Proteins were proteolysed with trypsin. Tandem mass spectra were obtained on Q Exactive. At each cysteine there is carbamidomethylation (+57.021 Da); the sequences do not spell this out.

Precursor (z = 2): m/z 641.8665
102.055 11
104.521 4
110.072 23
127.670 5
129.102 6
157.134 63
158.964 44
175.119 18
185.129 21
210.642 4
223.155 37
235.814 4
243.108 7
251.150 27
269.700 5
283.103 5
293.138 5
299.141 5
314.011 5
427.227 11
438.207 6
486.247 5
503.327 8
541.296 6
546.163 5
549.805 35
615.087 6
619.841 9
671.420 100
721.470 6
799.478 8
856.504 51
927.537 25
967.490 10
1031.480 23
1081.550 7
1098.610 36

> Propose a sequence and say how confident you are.
AIGNAGQPASIKR
Confidence: very high

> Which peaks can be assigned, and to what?
671.42 (y6), 157.13 (a2), 856.50 (y8), 1098.61 (y11), 549.81 (y11 2+), 927.54 (y9), 185.13 (b2), 175.12 (y1), 427.23 (b5), 799.48 (y7), 503.33 (y4), 243.11 (internal-GNA), 541.30 (y11-NH3 2+)

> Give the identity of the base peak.
At m/z 671.420: y6, corresponding to the last 6 residues (PASIKR), charge 1+.